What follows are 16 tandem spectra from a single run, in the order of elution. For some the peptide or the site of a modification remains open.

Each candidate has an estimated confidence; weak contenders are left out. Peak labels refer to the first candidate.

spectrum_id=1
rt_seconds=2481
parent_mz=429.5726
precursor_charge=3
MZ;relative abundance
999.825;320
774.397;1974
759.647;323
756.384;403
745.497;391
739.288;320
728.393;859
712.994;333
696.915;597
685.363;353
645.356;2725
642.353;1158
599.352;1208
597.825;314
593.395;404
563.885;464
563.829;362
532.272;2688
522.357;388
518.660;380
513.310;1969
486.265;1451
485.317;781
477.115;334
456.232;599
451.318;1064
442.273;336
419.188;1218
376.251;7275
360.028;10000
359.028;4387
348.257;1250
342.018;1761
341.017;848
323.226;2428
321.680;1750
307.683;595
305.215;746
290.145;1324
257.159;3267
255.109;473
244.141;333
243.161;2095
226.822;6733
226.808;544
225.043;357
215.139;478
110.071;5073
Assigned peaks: [(376.251, "b1"), (110.071, "Imm-H"), (257.159, "b2(2+)"), (645.356, "y5"), (532.272, "y4"), (774.397, "y6"), (513.310, "b2"), (321.680, "b3(2+)"), (290.145, "y2"), (348.257, "a1"), (419.188, "y3"), (642.353, "b3"), (485.317, "a2"), (305.215, "intact tag"), (456.232, "y7(2+)"), (756.384, "y6-18")]
Hits:
- (+304.21)-AHEILES(+27.99)R - good, 90%
Theoretical neutral mass: 1285.6951 Da | Error: +0.7 ppm | Neutral mass: 1285.696 Da

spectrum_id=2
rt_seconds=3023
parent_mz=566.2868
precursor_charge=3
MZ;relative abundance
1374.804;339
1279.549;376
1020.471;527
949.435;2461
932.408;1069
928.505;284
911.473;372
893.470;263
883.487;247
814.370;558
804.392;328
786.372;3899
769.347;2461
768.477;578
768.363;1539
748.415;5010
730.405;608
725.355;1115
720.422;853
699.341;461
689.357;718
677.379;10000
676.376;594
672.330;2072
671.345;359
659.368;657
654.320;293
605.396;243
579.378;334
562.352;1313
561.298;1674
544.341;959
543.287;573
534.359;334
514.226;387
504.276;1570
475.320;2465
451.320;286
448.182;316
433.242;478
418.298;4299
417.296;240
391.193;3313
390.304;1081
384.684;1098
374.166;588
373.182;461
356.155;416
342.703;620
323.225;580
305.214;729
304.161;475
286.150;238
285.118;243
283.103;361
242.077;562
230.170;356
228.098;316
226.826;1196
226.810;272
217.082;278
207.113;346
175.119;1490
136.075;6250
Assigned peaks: [(677.379, "b4"), (136.075, "Imm-Y"), (748.415, "b5"), (418.298, "b1"), (786.372, "y7"), (391.193, "y3"), (475.320, "b2"), (769.347, "y7-17"), (949.435, "y8"), (672.330, "y6-17"), (561.298, "y5"), (504.276, "y4"), (768.363, "y7-18"), (175.119, "y1"), (562.352, "b3"), (384.684, "y7-18(2+)"), (390.304, "a1"), (932.408, "y8-17"), (544.341, "b3-18"), (720.422, "a5"), (305.214, "intact tag"), (689.357, "y6"), (659.368, "b4-18"), (730.405, "b5-18"), (374.166, "y3-17"), (543.287, "y5-18"), (1020.471, "y9"), (304.161, "y2"), (373.182, "y3-18"), (1279.549, "y12"), (911.473, "b6"), (283.103, "internal N(-17.03)QG"), (671.345, "y6-18"), (534.359, "a3"), (217.082, "internal SE"), (893.470, "b6-18"), (883.487, "a6"), (286.150, "y2-18")]
Hits:
- (+304.21)-IGSDAYN(-17.03)QGLSER - fair, 75%
Neutral mass: 1695.839 Da

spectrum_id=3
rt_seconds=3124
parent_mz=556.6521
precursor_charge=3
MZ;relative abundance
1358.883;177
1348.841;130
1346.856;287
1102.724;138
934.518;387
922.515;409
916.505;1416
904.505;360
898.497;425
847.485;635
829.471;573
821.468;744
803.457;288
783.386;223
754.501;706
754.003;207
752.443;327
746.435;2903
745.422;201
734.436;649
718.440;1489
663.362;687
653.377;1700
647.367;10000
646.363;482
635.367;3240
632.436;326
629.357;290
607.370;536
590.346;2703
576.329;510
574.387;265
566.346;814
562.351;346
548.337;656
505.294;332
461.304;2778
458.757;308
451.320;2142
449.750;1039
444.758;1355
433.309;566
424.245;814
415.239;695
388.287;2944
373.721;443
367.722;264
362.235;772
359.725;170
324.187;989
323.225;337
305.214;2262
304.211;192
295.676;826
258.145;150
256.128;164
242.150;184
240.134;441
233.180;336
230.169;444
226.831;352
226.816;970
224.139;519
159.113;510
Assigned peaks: [(647.367, "b4"), (635.367, "y3-18"), (746.435, "b5"), (461.304, "b2"), (590.346, "b3"), (305.214, "intact tag"), (451.320, "y1"), (653.377, "y3"), (718.440, "a5"), (916.505, "b7"), (566.346, "y2"), (362.235, "b1"), (821.468, "y5"), (548.337, "y2-18"), (734.436, "y4-18"), (847.485, "b6"), (829.471, "b6-18"), (433.309, "a2"), (240.134, "internal GVT-18"), (898.497, "b7-18"), (922.515, "y6"), (904.505, "y6-18"), (562.351, "a3"), (752.443, "y4"), (629.357, "b4-18"), (803.457, "y5-18"), (367.722, "y4-18(2+)"), (256.128, "internal S(-18.01)VS"), (258.145, "internal GVT")]
Hits:
- (+304.21)-GVEGVTS(-18.01)VSDK(+304.21) - good, 85%
Theoretical neutral mass: 1666.9387 Da | Error: -2.5 ppm | Neutral mass: 1666.934 Da

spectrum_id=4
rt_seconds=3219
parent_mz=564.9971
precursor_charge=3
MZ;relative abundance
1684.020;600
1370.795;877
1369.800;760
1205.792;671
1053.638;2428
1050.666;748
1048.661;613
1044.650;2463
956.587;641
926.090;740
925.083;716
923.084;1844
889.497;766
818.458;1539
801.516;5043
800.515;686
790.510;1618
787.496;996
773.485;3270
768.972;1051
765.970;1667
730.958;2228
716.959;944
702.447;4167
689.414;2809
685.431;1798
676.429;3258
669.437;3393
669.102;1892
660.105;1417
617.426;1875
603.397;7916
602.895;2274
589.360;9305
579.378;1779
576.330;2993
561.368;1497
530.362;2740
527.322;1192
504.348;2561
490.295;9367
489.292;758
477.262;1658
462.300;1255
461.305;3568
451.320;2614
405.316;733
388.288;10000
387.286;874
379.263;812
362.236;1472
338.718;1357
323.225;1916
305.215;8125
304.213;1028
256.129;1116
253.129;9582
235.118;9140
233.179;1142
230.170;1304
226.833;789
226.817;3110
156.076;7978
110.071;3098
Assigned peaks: [(305.215, "intact tag"), (676.429, "y4"), (576.330, "b3"), (689.414, "b4"), (451.320, "y1"), (504.348, "y2-18"), (579.378, "y3"), (477.262, "b2"), (818.458, "b5"), (561.368, "y3-18"), (362.236, "b1"), (338.718, "y4(2+)"), (889.497, "b6")]
Hits:
- (+304.21)-GDVLEAQPGAK(+304.21) - good, 90%
Theoretical neutral mass: 1691.9703 Da | Error: -0.5 ppm | Neutral mass: 1691.969 Da

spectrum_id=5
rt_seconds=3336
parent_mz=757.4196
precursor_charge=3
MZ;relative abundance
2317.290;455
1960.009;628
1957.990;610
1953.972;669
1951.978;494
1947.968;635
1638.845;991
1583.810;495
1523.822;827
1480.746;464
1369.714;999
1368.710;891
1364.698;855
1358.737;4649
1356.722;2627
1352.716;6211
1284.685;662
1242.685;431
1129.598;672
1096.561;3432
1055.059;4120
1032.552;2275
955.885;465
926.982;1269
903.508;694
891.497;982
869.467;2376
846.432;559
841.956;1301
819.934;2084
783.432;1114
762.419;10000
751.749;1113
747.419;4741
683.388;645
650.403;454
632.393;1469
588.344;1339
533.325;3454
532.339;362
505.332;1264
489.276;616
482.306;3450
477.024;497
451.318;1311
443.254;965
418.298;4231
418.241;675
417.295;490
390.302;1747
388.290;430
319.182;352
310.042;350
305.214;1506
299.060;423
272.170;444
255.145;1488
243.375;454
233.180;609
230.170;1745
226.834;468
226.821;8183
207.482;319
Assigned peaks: [(762.419, "y12(2+)"), (747.419, "b4"), (418.298, "b1"), (533.325, "b2"), (869.467, "y14(2+)"), (819.934, "y13(2+)"), (390.302, "a1"), (305.214, "intact tag"), (632.393, "b3"), (588.344, "y6"), (841.956, "b10(2+)"), (926.982, "y15(2+)"), (505.332, "a2"), (751.749, "p-17(3+)"), (1638.845, "y13"), (891.497, "b11(2+)"), (1523.822, "y12"), (418.241, "y4"), (683.388, "y10(2+)"), (489.276, "y5"), (846.432, "y8")]
Hits:
- (+304.21)-IDVN(+0.98)GTSK(+304.21)EEVASGVR - firm, 99%
Theoretical neutral mass: 2269.2411 Da | Error: -1.8 ppm | Neutral mass: 2269.237 Da

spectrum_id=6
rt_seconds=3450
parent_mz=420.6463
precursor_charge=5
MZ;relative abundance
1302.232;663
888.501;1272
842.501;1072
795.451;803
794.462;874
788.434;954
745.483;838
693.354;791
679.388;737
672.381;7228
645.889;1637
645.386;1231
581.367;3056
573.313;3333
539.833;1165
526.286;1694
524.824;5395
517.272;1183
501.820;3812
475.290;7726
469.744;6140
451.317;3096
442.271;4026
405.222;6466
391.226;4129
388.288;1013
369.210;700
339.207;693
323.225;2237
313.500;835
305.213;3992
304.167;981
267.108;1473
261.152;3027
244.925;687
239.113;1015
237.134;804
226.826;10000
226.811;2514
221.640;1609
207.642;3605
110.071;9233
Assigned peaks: [(110.071, "Imm-H"), (475.290, "y5(2+)"), (672.381, "b3"), (405.222, "b4(2+)"), (469.744, "b5(2+)"), (524.824, "y6(2+)"), (442.271, "b1"), (305.213, "intact tag"), (573.313, "b2"), (451.317, "y1"), (581.367, "y7(2+)"), (526.286, "b6(2+)"), (645.889, "y8(2+)"), (221.640, "b1(2+)"), (267.108, "internal HE"), (239.113, "internal HE-28"), (313.500, "b5(3+)"), (237.134, "internal VH")]
Hits:
- (+304.21)-HMVHELVS(+27.99)NLRK(+304.21) - good, 85%
Theoretical neutral mass: 2098.1967 Da | Error: -0.7 ppm | Neutral mass: 2098.195 Da

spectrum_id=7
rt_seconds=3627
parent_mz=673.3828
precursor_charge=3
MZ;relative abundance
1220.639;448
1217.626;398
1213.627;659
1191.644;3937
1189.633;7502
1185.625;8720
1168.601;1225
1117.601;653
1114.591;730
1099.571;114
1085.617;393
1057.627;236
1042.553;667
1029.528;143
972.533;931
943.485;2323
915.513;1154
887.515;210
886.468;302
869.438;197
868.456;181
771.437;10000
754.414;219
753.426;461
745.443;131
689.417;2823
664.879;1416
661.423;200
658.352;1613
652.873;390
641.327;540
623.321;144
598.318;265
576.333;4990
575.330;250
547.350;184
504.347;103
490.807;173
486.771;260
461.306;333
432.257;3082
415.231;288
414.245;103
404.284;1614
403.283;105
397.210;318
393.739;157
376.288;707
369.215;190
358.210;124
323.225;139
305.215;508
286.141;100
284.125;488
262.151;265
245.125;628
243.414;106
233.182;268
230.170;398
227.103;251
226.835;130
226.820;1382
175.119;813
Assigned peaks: [(576.333, "b2"), (689.417, "b3"), (972.533, "b6"), (175.119, "y1"), (1085.617, "b7"), (461.306, "b1"), (486.771, "b6(2+)"), (1057.627, "a7"), (661.423, "a3"), (393.739, "b4(2+)")]
Hits:
- (+304.21)-RDLPADIYEPVIRR isolated at M+1 - speculative, 25%
Neutral mass: 2017.127 Da (M+1 peak)

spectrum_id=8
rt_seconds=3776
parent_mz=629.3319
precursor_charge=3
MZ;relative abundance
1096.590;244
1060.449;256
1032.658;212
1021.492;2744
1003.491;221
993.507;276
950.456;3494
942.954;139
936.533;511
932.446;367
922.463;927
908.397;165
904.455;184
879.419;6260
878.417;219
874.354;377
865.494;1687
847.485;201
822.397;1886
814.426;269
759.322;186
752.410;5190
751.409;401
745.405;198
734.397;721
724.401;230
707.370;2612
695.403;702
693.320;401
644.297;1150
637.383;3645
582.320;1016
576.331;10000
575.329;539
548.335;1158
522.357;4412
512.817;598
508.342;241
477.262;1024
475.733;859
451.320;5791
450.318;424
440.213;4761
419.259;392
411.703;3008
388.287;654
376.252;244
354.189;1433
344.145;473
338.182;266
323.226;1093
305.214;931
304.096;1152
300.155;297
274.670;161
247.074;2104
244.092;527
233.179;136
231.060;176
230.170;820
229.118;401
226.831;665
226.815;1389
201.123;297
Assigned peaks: [(576.331, "b3"), (879.419, "b6"), (451.320, "y1"), (752.410, "y4"), (522.357, "y2"), (637.383, "y3"), (950.456, "b7"), (1021.492, "b8"), (707.370, "b4"), (247.074, "internal MD"), (822.397, "b5"), (865.494, "y5"), (548.335, "a3"), (304.096, "internal MDG"), (477.262, "b2"), (305.214, "intact tag"), (922.463, "a7"), (734.397, "y4-18"), (244.092, "internal DGA"), (936.533, "y6"), (344.145, "internal LDD"), (229.118, "internal LD"), (932.446, "b7-18"), (300.155, "internal ALD"), (201.123, "internal LD-28"), (1003.491, "b8-18"), (847.485, "y5-18"), (231.060, "internal DD")]
Hits:
- (+304.21)-S(+27.99)GVMDGAALDDAK(+304.21) - good, 90%
Theoretical neutral mass: 1884.9748 Da | Error: -0.5 ppm | Neutral mass: 1884.974 Da

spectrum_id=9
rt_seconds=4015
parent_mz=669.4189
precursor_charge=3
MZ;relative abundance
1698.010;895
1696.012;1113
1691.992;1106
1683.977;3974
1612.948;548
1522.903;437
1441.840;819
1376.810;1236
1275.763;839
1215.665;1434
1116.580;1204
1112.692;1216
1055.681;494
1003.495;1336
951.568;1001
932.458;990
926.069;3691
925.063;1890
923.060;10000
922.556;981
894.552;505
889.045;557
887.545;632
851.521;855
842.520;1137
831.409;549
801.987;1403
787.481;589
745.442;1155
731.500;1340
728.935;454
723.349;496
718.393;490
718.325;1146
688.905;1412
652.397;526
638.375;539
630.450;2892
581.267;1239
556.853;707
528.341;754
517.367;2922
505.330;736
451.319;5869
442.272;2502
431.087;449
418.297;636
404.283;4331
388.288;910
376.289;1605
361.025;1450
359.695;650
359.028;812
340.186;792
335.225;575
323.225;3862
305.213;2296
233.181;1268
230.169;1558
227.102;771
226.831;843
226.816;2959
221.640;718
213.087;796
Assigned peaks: none
Hits: no confident match
Neutral mass: 2005.235 Da

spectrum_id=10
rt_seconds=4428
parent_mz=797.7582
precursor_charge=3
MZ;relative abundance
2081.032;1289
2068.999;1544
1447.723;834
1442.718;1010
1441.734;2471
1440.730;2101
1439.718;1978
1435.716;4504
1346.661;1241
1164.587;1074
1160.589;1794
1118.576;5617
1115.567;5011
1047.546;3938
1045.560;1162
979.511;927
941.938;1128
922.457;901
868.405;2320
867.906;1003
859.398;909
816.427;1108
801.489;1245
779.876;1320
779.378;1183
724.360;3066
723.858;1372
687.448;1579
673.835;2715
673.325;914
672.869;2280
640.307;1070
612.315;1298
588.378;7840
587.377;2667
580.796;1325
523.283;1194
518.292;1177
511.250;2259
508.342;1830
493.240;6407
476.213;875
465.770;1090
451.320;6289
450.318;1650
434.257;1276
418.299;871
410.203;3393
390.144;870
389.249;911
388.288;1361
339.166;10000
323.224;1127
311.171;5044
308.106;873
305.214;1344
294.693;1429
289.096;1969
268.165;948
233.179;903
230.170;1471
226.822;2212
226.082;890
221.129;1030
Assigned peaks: [(1047.546, "y8"), (672.869, "b6(2+)"), (305.214, "intact tag"), (434.257, "b1"), (518.292, "y4"), (816.427, "b8(2+)"), (979.511, "y13(2+)"), (389.249, "y3")]
Hits:
- (+304.21)-EAEYK(+304.21)DWTIEQ(+0.98)ITR - tentative, 45%
Neutral mass: 2390.253 Da

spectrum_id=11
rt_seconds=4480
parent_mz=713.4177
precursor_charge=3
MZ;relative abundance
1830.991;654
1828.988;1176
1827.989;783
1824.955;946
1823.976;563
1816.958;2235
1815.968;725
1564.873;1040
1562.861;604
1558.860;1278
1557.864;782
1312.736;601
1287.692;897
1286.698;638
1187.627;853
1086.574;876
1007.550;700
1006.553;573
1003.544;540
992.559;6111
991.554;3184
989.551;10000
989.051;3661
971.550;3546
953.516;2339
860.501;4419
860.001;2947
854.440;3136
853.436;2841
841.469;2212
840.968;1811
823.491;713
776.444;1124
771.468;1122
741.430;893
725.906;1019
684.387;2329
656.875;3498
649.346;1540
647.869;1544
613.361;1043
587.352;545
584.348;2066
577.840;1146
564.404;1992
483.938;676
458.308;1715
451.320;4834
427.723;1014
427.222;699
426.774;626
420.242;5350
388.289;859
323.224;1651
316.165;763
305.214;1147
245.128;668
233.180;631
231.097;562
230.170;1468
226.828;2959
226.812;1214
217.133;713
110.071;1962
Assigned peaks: [(420.242, "b1"), (860.501, "y13(2+) M+1"), (971.550, "y9"), (860.001, "y13(2+)"), (684.387, "b7(2+)"), (841.469, "b10(2+) M+1"), (584.348, "b5(2+)"), (840.968, "b10(2+)"), (458.308, "y4"), (305.214, "intact tag"), (776.444, "b9(2+)"), (771.468, "y7"), (1287.692, "y12 M+1"), (1086.574, "y10"), (1187.627, "y11"), (1286.698, "y12"), (426.774, "b2(2+)"), (587.352, "y5")]
Hits:
- (+304.21)-N(+0.98)K(+304.21)VTDAEIAEVLAR - firm, 99%
Theoretical neutral mass: 2137.2240 Da | Error: +3.4 ppm | Neutral mass: 2137.231 Da

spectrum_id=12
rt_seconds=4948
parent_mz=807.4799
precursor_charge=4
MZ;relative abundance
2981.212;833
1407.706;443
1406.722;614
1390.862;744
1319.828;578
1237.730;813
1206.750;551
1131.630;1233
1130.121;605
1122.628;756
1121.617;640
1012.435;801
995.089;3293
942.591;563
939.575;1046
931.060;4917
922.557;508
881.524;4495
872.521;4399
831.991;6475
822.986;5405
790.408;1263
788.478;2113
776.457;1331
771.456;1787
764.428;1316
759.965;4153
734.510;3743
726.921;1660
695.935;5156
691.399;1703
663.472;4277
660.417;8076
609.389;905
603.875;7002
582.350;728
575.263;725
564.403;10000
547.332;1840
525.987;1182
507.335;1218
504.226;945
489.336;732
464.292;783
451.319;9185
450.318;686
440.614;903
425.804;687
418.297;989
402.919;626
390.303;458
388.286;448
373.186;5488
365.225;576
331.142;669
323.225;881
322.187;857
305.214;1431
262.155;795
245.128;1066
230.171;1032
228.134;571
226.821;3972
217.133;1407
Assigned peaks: [(564.403, "y2"), (451.319, "y1"), (660.417, "b6(2+)"), (603.875, "b5(2+)"), (831.991, "b10(2+)"), (373.186, "internal QPF"), (822.986, "b10-18(2+)"), (695.935, "b7(2+)"), (931.060, "b12(2+)"), (881.524, "b11(2+)"), (872.521, "b11-18(2+)"), (663.472, "y3"), (759.965, "b8(2+)"), (734.510, "y4"), (995.089, "b13(2+)"), (788.478, "b9(2+)"), (547.332, "b4(2+)"), (305.214, "intact tag"), (217.133, "internal PF-28"), (245.128, "internal PF"), (504.226, "internal PFQM"), (1237.730, "y8"), (1390.862, "b7"), (575.263, "internal PFQMA"), (331.142, "internal QMA"), (1319.828, "b6"), (228.134, "internal NI"), (1206.750, "b5")]
Hits:
- (+304.21)-K(+304.21)NQNIIAQGSVVQPFQMAVIK(+304.21) isolated at M+1 - firm, 99%
Theoretical neutral mass: 3224.8889 Da | Neutral mass: 3225.890 Da (M+1 peak)

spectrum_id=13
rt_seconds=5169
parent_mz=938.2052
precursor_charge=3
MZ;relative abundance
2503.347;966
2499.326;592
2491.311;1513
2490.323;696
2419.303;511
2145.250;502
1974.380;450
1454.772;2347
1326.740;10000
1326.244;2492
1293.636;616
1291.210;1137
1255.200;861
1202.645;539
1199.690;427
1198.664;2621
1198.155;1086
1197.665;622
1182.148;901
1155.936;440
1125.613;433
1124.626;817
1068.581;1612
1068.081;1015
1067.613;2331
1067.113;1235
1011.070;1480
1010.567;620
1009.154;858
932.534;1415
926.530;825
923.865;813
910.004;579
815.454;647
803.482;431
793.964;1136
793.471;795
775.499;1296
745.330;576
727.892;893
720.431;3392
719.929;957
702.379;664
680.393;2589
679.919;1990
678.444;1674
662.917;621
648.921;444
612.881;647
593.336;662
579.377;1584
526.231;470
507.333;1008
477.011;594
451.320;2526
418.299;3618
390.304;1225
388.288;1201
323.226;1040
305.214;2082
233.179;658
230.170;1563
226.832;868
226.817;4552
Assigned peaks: [(418.299, "b1"), (1198.664, "y16(2+) M+1"), (680.393, "b3"), (451.320, "y1"), (1454.772, "y11"), (1067.613, "y14(2+) M+1"), (305.214, "intact tag"), (679.919, "b6(2+)"), (678.444, "y3"), (1068.581, "b14(2+) M+1"), (579.377, "y2"), (1011.070, "b13(2+) M+1"), (932.534, "p-17(3+)"), (1067.113, "y14(2+)"), (390.304, "a1"), (1198.155, "y16(2+)"), (1068.081, "b14(2+)"), (719.929, "b7-17(2+)"), (727.892, "y11(2+)"), (926.530, "b5"), (1124.626, "y15(2+)"), (793.471, "y4"), (1010.567, "b13(2+)")]
Hits:
- (+304.21)-IFDFVK(+304.21)PGVITGDDVQK(+304.21) + a sodium ion in place of a proton (+21.982 Da) (site open) - good, 90%
Neutral mass: 2811.594 Da

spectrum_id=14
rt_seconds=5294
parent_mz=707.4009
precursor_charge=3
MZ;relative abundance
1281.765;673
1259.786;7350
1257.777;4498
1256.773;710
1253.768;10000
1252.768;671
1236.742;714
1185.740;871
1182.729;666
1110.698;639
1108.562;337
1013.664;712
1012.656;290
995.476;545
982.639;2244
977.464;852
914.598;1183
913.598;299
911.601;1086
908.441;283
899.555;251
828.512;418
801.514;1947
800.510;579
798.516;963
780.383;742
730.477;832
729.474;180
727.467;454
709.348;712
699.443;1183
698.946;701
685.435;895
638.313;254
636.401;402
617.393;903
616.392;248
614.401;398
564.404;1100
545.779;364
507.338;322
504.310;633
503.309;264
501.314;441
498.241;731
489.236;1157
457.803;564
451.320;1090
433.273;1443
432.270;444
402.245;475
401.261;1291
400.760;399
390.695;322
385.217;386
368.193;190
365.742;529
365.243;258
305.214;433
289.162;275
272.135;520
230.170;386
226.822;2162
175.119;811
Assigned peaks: [(564.404, "y2"), (451.320, "y1"), (977.464, "b6-18"), (780.383, "b4"), (709.348, "b3"), (995.476, "b6"), (727.467, "y3"), (305.214, "intact tag"), (828.512, "y4"), (1108.562, "b7"), (908.441, "b5"), (638.313, "b2"), (899.555, "y5")]
Hits:
- (+304.21)-W(+31.99)DAAQSLLATYIK(+304.21) - tentative, 40%
Neutral mass: 2119.181 Da

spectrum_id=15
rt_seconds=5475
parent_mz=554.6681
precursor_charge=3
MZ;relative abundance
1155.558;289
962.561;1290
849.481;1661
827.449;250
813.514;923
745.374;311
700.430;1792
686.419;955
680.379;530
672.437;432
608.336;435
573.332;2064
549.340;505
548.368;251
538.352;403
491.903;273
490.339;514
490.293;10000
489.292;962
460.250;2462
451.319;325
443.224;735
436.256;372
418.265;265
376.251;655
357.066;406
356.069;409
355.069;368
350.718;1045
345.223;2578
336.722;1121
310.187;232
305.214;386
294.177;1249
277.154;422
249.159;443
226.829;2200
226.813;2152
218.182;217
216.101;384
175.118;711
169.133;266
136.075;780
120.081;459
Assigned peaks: [(490.293, "b2"), (345.223, "y3"), (460.250, "y4"), (573.332, "y5"), (700.430, "b4"), (849.481, "y7"), (962.561, "y8"), (686.419, "y6"), (813.514, "b5"), (136.075, "Imm-Y"), (443.224, "y4-17"), (175.118, "y1"), (376.251, "b1"), (249.159, "internal LY-28"), (672.437, "a4"), (277.154, "internal LY"), (305.214, "intact tag")]
Hits:
- (+304.21)-ANPLLYLIN(+0.98)GLR - firm, 99%
Theoretical neutral mass: 1660.9837 Da | Error: -0.7 ppm | Neutral mass: 1660.982 Da

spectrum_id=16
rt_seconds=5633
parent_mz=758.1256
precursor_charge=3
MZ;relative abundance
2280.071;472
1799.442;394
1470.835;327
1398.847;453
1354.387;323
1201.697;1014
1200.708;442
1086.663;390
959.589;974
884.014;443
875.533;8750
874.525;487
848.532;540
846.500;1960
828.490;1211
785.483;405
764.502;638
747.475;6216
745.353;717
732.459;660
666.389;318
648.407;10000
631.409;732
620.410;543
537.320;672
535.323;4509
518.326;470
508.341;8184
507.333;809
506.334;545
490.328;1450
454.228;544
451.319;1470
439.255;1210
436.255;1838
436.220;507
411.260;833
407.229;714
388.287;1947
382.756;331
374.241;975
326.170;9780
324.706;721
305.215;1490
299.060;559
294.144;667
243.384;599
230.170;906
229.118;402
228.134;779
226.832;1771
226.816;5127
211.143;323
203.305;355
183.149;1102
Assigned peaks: [(648.407, "b3"), (326.170, "internal PLD"), (875.533, "b5"), (508.341, "y2"), (747.475, "b4"), (535.323, "b2"), (846.500, "y5"), (436.255, "b1"), (305.215, "intact tag"), (451.319, "y1"), (490.328, "y2-18"), (439.255, "internal PLDL"), (183.149, "internal PL-28"), (959.589, "y6"), (507.333, "a2"), (228.134, "internal VQ"), (732.459, "y4-17"), (454.228, "internal QPLD"), (620.410, "a3"), (1200.708, "b8"), (229.118, "internal LD"), (211.143, "internal PL")]
Hits:
- (+304.21)-MVIVQPLDLLN(-17.03)QIGK(+304.21) - tentative, 45%
- (+304.21)-MVIVQPLDLLNQ(-17.03)IGK(+304.21) - speculative, 30%
Too few site-determining ions to place the modification firmly.
Neutral mass: 2271.355 Da

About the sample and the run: Protease for the digest: trypsin. MS instrument: Orbitrap Fusion Lumos.